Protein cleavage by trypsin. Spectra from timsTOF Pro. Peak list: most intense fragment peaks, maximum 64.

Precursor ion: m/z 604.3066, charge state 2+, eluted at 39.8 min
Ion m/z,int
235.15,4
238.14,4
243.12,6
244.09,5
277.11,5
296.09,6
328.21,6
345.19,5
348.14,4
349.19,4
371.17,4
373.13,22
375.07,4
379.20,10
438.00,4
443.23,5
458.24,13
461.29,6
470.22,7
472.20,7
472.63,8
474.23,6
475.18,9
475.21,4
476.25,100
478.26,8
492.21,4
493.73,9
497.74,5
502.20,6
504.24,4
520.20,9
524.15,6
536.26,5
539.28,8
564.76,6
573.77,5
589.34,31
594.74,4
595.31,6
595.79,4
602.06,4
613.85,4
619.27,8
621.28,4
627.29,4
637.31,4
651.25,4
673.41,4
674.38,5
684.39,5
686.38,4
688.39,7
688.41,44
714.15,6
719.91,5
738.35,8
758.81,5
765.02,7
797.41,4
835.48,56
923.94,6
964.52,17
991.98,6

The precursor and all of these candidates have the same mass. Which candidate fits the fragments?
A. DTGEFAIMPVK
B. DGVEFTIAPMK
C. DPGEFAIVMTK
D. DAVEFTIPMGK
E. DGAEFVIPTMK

Which one? E, DGAEFVIPTMK. Matched b and y ions by option: 0 for A, 0 for B, 2 for C, 0 for D and 10 for E.

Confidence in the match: confident, 99%
Ion assignments: y3 (379.20), y4 (476.25), y5 (589.34), y6 (688.41), y7 (835.48), y8 (964.52), b3 (244.09), b4 (373.13), b5 (520.20), b6 (619.27), y4-H2O (458.24), b5-H2O (502.20), a5 (492.21), parent-H2O++ (595.31), parent-NH3++ (595.79), int IPTM (443.23)